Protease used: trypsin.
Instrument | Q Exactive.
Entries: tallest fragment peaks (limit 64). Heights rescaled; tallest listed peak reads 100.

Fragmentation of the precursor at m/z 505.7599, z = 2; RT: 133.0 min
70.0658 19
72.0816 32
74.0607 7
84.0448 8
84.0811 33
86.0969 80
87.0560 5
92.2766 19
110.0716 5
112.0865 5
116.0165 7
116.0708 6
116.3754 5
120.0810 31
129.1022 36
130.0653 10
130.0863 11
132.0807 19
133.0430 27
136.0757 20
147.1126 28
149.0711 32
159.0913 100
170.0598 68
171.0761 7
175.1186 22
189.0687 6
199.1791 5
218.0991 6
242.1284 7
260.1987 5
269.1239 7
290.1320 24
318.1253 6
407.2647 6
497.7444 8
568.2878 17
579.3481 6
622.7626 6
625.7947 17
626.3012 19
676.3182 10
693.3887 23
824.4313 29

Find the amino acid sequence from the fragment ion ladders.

Neutral precursor mass: 1009.505 Da, from m/z 505.7599 at charge 2+.

y ions in order from the C-terminus, measured from water plus a proton (19.018):
y1 147.1126: +128.0948 = K
y2 260.1987: +113.0861 = L/I
y3 407.2647: +147.0660 = F
y5 579.3481: +172.0834 = a gap (could be A + T, in either order)
y6 693.3887: +114.0406 = N
y7 824.4313: +131.0426 = M
From the end of the y ladder to the whole peptide (MH+): 186.08 = W

Putting the steps together: WMN[172.0834 Da]FLK. This is not a full sequence. Read L as L or I.

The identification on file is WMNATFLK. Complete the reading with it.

AT weighs 172.085, for the gap of 172.0834.
Its calculated mass is 1009.506 Da, and the precursor gives 1009.505.

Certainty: 99%
Peak assignments:
147.11  y1
260.20  y2
407.26  y3
579.35  y5
693.39  y6
824.43  y7
318.13  b2
129.10  y1-H2O
130.09  y1-NH3
290.13  a2
74.06  imm(T)
84.08  imm(K-NH3)
86.10  imm(L/I)
87.06  imm(N)
120.08  imm(F)
159.09  imm(W)